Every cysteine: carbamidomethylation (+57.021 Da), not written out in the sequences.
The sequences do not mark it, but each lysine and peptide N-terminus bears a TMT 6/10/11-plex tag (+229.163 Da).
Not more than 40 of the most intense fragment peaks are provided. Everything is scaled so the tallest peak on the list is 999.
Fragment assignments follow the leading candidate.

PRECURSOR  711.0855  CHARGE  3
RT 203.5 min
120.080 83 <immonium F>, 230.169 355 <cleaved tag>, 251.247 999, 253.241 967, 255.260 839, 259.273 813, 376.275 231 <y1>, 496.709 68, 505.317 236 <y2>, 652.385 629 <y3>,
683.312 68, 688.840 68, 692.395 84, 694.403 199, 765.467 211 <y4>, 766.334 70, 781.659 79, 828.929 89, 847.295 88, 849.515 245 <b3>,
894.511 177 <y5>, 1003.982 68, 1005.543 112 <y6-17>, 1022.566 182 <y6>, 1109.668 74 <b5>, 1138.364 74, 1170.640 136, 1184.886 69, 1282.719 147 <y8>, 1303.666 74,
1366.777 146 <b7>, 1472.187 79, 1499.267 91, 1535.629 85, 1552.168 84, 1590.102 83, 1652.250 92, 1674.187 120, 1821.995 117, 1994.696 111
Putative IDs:
- FKDIFQEIFEK: confident, 99%
Mods: only the fixed ones
Molecular formula: C94[13C]12H162N17[15N]3O25
Precursor neutral mass: 2130.235 Da

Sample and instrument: The biological source of the sample is Mytilus galloprovincialis. The sample: run type: fraction series; material: gills; mixed conditions: control, solvent control (acetone) and TDCPP 10 µg/L at 7 and 28 days; extract: high pH reversed-phase peptide fraction; fraction: fraction 7. Proteins were proteolysed with trypsin. Acquired on LTQ Orbitrap Elite.